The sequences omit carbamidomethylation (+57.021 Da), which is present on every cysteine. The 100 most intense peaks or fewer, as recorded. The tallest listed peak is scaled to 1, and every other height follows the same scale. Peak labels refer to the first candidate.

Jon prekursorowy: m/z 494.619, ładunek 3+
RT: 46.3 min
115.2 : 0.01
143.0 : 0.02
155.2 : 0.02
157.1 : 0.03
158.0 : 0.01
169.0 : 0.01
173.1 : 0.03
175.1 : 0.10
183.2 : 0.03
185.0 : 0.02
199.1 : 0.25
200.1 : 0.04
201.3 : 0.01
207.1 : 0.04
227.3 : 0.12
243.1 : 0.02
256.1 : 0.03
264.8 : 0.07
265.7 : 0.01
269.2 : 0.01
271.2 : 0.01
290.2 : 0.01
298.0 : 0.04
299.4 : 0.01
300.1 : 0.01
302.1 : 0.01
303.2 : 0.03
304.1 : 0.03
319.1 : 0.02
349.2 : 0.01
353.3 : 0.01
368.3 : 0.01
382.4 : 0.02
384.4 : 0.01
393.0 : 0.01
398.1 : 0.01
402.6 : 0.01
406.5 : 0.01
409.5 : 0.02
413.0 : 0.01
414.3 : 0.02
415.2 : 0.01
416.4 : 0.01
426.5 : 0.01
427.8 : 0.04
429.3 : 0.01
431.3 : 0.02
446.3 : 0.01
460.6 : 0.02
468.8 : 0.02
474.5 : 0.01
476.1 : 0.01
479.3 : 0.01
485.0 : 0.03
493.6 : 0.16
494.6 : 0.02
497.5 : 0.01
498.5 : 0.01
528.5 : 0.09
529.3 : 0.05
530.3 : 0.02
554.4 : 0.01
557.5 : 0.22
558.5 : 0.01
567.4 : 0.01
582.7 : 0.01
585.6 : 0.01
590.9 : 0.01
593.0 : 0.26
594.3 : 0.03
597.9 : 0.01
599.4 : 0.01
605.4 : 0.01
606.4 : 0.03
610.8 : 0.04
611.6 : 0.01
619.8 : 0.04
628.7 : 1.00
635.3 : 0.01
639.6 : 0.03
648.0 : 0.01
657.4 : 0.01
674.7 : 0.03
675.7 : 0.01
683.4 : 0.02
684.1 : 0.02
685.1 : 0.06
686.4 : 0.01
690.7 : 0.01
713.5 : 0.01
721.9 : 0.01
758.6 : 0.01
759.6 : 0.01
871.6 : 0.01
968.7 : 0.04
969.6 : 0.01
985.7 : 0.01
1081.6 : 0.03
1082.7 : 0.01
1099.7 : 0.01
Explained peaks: 175.1 is y1 +R, 528.5 is y9^2+, 557.5 is y10^2+ +G, 593.0 is y11^2+ +A, 628.7 is y12^2+ +A, 685.1 is y13^2+ +L, 227.3 is b2 +LL, 157.1 is y1-H2O, 199.1 is a2
ID: LLAAGAPLTVERDR - 0.99
Chemical formula: C64H112N20O20; Intensity explained: 54%; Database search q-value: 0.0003; Species: Methylorubrum extorquens; Measured neutral mass: 1480.835 Da; Residues the ladder does not order: A6-D13

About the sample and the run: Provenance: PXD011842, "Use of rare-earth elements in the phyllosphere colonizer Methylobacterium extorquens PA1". The sample comes from Methylorubrum extorquens PA1. Experimental condition: strain: PA1; material: bacterial cells. Protein cleavage by trypsin. Spectra were acquired by HCD fragmentation; the instrument was Orbitrap Fusion. The fragment scans are low resolution (about ±0.5 m/z).